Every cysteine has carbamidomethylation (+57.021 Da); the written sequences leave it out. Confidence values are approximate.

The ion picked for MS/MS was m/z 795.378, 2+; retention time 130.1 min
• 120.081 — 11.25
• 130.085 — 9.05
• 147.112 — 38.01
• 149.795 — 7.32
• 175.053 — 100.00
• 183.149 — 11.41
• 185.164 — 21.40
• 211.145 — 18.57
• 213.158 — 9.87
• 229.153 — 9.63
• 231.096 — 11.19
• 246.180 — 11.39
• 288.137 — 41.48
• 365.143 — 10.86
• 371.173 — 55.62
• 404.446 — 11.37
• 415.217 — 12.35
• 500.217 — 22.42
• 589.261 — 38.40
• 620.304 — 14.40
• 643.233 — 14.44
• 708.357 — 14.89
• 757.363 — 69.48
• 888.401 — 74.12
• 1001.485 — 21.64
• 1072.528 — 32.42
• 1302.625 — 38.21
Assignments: 147.112 y1 +K, 246.180 y2 +V, 620.304 y5 +DCV, 757.363 y6 +H, 888.401 y7 +M, 1001.485 y8 +I, 1072.528 y9 +A, 1302.625 y11 +TE, 708.357 y12²⁺ +L, 175.053 b1 +[Carbamyl]-M, 288.137 b2 +L, 589.261 b5 +TEA, 130.085 y1-NH3, 229.153 y2-NH3, 371.173 b3-H2O, 500.217 b4-H2O, 231.096 int TE, 415.217 int LTEA
Candidates:
#1 [Carbamyl]-MLTEAIMHDCVVK, probability 90%
Modifications: carbamylation on the N-terminus
Molecular formula: C66H112N18O21S3
Explained intensity: 84%
Neutral mass: 1588.741 Da
Residues whose order the peaks leave open: T3-E4, D9-V11

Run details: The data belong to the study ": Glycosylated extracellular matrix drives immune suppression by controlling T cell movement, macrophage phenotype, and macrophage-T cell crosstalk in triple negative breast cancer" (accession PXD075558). The sample comes from Homo sapiens. Decellularized tissue solubilised in 8 M urea, reduced and alkylated, PNGase F, LysC and trypsin digestion, C18 desalting, label-free Q Exactive Plus with Ultimate 3000 LC. Cleaved with trypsin.